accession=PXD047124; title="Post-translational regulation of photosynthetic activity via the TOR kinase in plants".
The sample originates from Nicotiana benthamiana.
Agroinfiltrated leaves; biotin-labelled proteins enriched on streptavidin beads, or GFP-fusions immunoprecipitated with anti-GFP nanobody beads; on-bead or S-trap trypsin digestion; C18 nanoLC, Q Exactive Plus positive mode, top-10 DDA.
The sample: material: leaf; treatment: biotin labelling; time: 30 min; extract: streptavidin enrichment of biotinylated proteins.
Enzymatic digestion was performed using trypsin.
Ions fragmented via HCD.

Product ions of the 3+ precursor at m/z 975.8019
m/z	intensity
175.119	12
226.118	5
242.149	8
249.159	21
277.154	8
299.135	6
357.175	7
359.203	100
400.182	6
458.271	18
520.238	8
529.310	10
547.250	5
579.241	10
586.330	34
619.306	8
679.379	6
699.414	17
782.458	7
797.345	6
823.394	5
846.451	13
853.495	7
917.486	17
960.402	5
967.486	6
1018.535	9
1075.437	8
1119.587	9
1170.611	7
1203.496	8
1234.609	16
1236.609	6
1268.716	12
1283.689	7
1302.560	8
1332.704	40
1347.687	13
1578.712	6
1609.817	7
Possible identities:
#1 YIPSNTFSYYDQVLDTTAM(ox)LGAVPSR, secure
PTMs: oxidation on M19
Backbone bonds with an ion: 14 of 25
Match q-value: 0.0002
Measured neutral mass: 2924.384 Da
Ions assigned:
* 175.119 = y1 +R
* 359.203 = y3 +PS
* 458.271 = y4 +V
* 529.310 = y5 +A
* 586.330 = y6 +G
* 699.414 = y7 +L
* 846.451 = y8 +M(ox)
* 917.486 = y9 +A
* 1018.535 = y10 +T
* 1119.587 = y11 +T
* 1234.609 = y12 +D
* 1347.687 = y13 +L
* 277.154 = b2 +YI
* 823.394 = b7
* 1578.712 = b13
* 1170.611 = y12-CH4SO
* 1283.689 = y13-CH4SO
* 249.159 = a2
* 242.149 = LGA internal
* 299.135 = PSN internal
* 400.182 = PSNT internal
* 547.250 = PSNTF internal